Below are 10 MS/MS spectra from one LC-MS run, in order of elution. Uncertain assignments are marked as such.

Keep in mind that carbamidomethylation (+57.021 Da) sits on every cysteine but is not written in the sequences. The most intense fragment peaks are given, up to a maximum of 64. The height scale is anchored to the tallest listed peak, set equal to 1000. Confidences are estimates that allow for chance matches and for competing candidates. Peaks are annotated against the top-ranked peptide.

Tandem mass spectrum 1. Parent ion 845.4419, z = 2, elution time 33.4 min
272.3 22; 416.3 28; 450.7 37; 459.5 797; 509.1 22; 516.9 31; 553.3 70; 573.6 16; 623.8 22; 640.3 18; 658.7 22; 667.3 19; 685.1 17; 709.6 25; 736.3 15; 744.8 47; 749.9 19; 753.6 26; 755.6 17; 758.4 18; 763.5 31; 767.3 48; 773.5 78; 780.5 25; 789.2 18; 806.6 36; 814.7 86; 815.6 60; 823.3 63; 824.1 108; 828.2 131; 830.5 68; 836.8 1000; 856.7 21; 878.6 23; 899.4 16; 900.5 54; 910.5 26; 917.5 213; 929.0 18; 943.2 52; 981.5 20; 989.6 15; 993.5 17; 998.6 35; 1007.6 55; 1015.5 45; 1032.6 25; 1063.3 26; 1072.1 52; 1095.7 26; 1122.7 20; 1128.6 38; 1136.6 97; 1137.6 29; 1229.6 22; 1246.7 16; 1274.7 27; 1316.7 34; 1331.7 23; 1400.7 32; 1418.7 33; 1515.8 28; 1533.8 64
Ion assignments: 272.3 y2 +PR; 553.3 y5 +HGS; 709.6 y6 +R; 780.5 y7 +A; 917.5 y8 +H; 459.5 y8++; 1032.6 y9 +D; 516.9 y9++; 753.6 y14++; 773.5 b8; 910.5 b9 +H; 981.5 b10 +A; 1274.7 b12 +RH; 1331.7 b13 +G; 1418.7 b14 +S; 1515.8 b15 +P; 763.5 y7-NH3; 900.5 y8-NH3; 1015.5 y9-NH3; 1128.6 y10-NH3; 1229.6 y11-NH3; 1316.7 y12-NH3; 1400.7 b14-H2O; 836.8 prec-H2O++
Suggested sequence: LATASTIDHARHGSPR (0.99)
Mods: none
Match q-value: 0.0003

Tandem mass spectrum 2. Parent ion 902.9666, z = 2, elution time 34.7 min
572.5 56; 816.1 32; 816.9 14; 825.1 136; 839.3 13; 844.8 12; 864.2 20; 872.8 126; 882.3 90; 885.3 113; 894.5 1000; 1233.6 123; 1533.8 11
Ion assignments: 572.5 y5; 1233.6 b13; 1533.8 b16 +GSR; 816.1 b17++ +P; 894.5 prec-H2O++
Suggested sequence: SRTASLTSAGSVDGSRPR (0.60); or another sequence or form (0.40)

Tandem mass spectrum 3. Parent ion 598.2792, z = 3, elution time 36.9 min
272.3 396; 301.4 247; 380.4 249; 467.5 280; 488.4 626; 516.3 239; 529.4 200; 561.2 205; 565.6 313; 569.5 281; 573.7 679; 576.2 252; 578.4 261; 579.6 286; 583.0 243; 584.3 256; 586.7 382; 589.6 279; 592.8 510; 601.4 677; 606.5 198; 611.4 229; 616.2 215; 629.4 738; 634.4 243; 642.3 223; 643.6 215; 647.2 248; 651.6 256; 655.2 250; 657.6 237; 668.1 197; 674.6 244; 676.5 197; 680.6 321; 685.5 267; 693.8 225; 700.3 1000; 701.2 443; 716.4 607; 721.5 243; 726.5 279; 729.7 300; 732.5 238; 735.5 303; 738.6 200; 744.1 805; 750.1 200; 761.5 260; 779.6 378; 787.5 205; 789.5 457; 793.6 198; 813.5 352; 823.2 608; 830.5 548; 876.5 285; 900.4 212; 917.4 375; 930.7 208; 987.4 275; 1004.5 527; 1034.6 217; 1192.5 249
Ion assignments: 272.3 y2 +PR; 488.4 y4 +SE; 601.4 y5 +L; 301.4 y5++; 716.4 y6 +D; 830.5 y7 +N; 917.4 y8 +S; 1004.5 y9 +S; 583.0 y10++ +C; 569.5 y15+++; 516.3 b5; 629.4 b6 +L; 789.5 b7 +C; 876.5 b8 +S; 1192.5 b11 +SND; 761.5 b14++ +LSE; 900.4 y8-NH3; 611.4 b6-H2O
Suggested sequence: STRGNLCSSNDLSEPR (0.99)
Mods: only the fixed ones
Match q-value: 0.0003

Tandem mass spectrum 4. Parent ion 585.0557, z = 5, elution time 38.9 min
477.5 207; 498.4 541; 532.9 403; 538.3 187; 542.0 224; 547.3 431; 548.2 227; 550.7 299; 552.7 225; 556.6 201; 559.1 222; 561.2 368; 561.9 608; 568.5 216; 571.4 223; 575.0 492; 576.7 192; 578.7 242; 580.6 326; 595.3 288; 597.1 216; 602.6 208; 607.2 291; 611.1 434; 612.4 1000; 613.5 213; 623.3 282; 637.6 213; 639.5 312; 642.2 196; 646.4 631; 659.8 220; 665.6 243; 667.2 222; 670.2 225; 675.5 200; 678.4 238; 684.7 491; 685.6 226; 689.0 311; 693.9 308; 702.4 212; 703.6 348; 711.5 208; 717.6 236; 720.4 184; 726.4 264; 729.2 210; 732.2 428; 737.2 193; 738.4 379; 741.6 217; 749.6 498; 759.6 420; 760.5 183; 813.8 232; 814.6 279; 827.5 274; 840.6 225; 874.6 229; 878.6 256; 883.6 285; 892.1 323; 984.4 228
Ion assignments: 498.4 y3 +CYR; 612.4 y4 +N; 711.5 y5 +V; 759.6 y12++; 984.4 b8; 561.2 b9++ +H; 611.1 b10++ +V; 646.4 b11++ +A; 883.6 b15++; 613.5 y4 isotope
Suggested sequence: CYRCGETGHVAINCSKTSEVNCYR (0.99)
Mods: only the fixed ones
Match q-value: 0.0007

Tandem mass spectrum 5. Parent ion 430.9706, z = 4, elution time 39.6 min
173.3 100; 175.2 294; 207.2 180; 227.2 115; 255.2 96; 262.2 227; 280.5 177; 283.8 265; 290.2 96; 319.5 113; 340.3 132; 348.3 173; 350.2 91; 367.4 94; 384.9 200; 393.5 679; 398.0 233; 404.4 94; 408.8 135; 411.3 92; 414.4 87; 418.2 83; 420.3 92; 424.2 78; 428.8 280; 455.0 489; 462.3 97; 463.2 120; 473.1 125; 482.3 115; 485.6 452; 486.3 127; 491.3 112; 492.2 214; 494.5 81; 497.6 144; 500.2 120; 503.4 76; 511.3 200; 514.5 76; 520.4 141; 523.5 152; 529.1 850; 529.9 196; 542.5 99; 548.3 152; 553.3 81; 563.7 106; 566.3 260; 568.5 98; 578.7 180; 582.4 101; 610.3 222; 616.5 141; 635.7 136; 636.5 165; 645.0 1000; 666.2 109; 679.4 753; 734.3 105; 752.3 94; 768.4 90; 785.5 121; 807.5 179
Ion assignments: 175.2 y1 +R; 785.5 y6; 393.5 y6++; 428.8 y7++ +A; 485.6 y8++ +L; 529.1 y9++ +S; 350.2 b3 +PDH; 566.3 b5 +TD; 283.8 b5++; 752.3 b7 +VS
Suggested sequence: PDHTDVSLAPEERVR (0.99)
Mods: none
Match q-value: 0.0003

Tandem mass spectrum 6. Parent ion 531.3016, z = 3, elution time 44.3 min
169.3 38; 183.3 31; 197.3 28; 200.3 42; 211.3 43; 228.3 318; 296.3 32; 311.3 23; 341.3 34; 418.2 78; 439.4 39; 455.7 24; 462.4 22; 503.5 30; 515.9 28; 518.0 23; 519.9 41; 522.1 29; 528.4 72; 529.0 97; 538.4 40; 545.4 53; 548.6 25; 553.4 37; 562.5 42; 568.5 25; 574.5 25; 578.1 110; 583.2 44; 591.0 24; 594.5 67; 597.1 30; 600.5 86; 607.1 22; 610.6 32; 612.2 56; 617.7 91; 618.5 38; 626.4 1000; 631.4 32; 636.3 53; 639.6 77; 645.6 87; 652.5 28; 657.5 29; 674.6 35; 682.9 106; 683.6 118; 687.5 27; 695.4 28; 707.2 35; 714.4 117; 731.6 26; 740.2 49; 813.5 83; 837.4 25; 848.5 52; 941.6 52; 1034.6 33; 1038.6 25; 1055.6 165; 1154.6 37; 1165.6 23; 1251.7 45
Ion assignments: 600.5 y5; 714.4 y6 +N; 813.5 y7 +V; 941.6 y8 +Q; 1055.6 y9 +N; 528.4 y9++; 1154.6 y10 +V; 578.1 y10++; 1251.7 y11 +P; 626.4 y11++; 682.9 y12++ +I; 740.2 y13++ +N; 228.3 b2 +LN; 341.3 b3 +I; 545.4 b10++; 1038.6 y9-NH3; 617.7 y11-H2O++ or y11-NH3++
Suggested sequence: LNIPVNQVNPREAK (0.99)
Mods: none
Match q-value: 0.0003

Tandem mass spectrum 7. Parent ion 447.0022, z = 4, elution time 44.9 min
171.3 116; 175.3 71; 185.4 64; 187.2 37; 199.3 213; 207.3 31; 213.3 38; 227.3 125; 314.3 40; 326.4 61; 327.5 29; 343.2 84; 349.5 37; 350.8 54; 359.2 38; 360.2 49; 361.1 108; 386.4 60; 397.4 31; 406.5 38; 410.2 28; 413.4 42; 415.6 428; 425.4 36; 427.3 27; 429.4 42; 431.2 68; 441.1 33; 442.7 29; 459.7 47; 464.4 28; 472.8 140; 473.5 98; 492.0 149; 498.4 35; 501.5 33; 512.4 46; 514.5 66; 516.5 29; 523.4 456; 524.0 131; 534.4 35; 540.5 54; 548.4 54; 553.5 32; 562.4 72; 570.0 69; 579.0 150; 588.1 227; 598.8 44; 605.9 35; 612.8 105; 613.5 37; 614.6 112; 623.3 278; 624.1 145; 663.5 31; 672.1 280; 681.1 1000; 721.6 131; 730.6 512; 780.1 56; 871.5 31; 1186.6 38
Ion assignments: 175.3 y1 +R; 431.2 y3 +QK; 350.8 y5++ +RL; 415.6 y6++ +E; 472.8 y7++ +D; 523.4 y8++ +T; 588.1 y9++ +E; 623.3 y10++ +A; 681.1 y11++ +D; 730.6 y12++ +V; 780.1 y13++ +V; 227.3 b2 +LL; 326.4 b3 +V; 425.4 b4 +V; 540.5 b5 +D; 413.4 y3-H2O; 579.0 y9-H2O++; 614.6 y10-H2O++; 672.1 y11-H2O++; 721.6 y12-H2O++; 199.3 a2; 612.8 b11-H2O++ or b11-NH3++
Suggested sequence: LLVVDAETDERLQKR (0.99)
Mods: none
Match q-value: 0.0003

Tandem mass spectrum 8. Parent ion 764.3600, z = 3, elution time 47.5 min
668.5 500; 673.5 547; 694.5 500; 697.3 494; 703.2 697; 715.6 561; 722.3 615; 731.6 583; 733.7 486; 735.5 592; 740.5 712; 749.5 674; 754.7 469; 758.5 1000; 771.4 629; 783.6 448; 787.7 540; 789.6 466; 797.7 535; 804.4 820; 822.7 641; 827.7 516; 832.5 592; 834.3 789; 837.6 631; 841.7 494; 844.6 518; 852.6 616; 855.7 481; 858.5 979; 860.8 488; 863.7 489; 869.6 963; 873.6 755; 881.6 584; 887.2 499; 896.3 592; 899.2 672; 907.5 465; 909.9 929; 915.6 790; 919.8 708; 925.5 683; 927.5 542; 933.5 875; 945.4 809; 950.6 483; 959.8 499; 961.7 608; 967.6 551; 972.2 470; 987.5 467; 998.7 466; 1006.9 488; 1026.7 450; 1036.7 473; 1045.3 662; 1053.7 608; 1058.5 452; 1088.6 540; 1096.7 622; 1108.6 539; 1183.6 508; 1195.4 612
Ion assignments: 703.2 y6; 804.4 y7 +T; 933.5 y8 +E; 1096.7 y9 +Y; 1183.6 y10 +S; 1045.3 y18++; 858.5 b8; 945.4 b9 +S; 844.6 b15++; 758.5 prec-H2O+++
Suggested sequence: TTRSPEADSYSYETVEQVTK (0.90)
Mods: none
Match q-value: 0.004

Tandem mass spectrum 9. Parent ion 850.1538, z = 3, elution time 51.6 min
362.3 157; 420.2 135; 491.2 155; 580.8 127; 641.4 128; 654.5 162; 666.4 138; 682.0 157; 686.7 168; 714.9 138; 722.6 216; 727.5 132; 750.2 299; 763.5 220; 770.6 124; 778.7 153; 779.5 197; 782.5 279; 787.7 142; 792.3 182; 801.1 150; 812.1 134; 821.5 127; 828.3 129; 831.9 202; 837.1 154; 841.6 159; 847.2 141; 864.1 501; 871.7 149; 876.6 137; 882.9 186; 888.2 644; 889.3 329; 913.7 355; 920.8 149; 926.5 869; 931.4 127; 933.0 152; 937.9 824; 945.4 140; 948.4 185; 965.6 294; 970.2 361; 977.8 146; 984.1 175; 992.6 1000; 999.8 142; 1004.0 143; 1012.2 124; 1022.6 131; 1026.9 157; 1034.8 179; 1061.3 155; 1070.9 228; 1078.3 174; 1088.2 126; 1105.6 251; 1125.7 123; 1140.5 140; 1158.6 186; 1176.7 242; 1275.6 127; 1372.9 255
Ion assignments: 654.5 y6; 782.5 y7 +Q; 992.6 y9 +PI; 1105.6 y10 +L; 1372.9 y13 +PGI; 965.6 b9; 1176.7 b11 +PN; 722.6 b14++ +PGI; 1158.6 b11-H2O
Suggested sequence: QRPKAGQAQPNPGILPIQPALTPR (0.90)
Mods: none
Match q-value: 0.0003

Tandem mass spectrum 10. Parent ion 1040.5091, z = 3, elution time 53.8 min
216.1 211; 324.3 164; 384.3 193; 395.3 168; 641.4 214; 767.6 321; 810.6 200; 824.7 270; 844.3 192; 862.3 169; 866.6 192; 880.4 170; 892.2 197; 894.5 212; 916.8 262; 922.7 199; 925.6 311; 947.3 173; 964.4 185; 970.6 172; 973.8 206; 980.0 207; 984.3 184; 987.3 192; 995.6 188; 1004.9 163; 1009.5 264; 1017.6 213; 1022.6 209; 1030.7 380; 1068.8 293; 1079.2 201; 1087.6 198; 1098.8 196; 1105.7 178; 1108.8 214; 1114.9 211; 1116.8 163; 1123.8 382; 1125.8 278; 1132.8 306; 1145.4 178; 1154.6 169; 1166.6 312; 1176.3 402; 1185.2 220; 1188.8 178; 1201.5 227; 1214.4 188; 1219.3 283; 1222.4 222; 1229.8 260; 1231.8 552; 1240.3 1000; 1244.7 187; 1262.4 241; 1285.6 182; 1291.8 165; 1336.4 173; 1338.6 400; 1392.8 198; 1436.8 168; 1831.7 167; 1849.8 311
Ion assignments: 641.4 y6; 984.3 y9 +NTQ; 216.1 b2 +SQ; 947.3 b17++; 1068.8 b19++ +NE; 1125.8 b20++ +N; 1176.3 b21++ +T; 1240.3 b22++ +Q; 1338.6 y12-H2O; 384.3 b4-H2O; 1336.4 b24-H2O++; 970.6 a10; 1392.8 b13 or b25-H2O++
Suggested sequence: SQSVVEPGTLKHEEQNENENTQPLLALD (0.90)
Mods: none
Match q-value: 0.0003

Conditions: Sample from Pogona vitticeps. The study profiles transcriptome and proteome changes across the hibernation season in a reptile, the central bearded dragon. Brain, heart and skeletal muscle were taken from three male animals per time point; proteomics compared late hibernation with 2 months post-arousal using label-free quantification. Proteins were digested with trypsin. Spectrometer: Orbitrap Fusion Lumos. Expect fragment mass errors of up to 0.5 m/z.